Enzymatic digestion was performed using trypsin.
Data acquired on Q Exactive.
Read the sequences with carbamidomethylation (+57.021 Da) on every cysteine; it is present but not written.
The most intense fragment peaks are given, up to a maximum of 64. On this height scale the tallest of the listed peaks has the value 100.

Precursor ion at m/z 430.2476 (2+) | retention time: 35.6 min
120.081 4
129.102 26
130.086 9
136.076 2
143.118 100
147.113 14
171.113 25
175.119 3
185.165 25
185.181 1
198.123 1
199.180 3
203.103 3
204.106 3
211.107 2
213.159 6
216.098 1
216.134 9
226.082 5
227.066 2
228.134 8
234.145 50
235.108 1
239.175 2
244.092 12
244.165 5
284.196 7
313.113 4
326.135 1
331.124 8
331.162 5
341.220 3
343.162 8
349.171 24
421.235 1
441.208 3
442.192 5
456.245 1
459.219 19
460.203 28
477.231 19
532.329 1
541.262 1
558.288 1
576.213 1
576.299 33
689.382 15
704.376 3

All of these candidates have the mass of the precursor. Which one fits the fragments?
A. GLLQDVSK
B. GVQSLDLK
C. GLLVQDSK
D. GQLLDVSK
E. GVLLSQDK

GLLVQDSK, candidate C. Matching the b and y ions to the spectrum gives 6 for A, 1 for B, 8 for C, 2 for D and 2 for E.

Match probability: 99%
Ions assigned: 147.113 y1, 234.145 y2, 349.171 y3, 477.231 y4, 576.299 y5, 689.382 y6, 171.113 b2, 284.196 b3, 129.102 y1-18, 130.086 y1-17, 216.134 y2-18, 331.162 y3-18, 459.219 y4-18, 460.203 y4-17, 558.288 y5-18, 143.118 a2, 185.165 int LV-28, 213.159 int LV, 216.098 int QD-28, 228.134 int VQ, 244.092 int QD, 313.113 int QDS-18, 331.124 int QDS, 341.220 int LVQ, 343.162 int VQD, 456.245 int LVQD